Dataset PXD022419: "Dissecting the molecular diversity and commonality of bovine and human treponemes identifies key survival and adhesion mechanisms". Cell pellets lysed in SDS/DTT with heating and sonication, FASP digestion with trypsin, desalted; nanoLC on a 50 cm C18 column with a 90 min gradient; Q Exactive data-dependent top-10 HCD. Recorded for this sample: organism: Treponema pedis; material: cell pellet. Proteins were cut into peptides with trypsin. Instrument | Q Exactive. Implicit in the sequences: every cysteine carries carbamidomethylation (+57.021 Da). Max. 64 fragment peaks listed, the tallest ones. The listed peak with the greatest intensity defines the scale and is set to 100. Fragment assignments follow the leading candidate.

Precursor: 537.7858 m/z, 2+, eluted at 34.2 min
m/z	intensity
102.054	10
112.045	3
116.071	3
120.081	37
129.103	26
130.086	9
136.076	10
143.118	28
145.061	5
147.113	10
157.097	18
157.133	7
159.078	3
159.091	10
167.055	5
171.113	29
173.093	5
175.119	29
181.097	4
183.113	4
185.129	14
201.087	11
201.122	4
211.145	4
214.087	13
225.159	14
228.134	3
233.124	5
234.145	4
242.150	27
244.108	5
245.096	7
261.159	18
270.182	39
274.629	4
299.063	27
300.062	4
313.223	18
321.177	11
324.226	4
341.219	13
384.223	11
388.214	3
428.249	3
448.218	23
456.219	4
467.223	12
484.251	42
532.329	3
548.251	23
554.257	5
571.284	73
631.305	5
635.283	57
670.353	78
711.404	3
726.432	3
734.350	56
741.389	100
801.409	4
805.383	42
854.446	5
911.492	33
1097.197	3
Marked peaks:
y1+	147.113
y5+	571.284
y6+	734.350
y7+	805.383
b2+	171.113
b3+	270.182
b4+	341.219
b6++	321.177
y1-H2O+	129.103
y1-NH3+	130.086
y5-NH3+	554.257
b9-NH3++	456.219
a2+	143.118
a4+	313.223
GVA internal	228.134
Y immonium	136.076
Peptide: LGVAYHSAQ[Deamidated]K
Probability: 95%
Modifications: deamidation on Q9; Molecular formula: C48H75N13O15; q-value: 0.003; Neutral mass: 1073.557 Da; Order not fixed by the main ion series: L1-G2, S7-Q9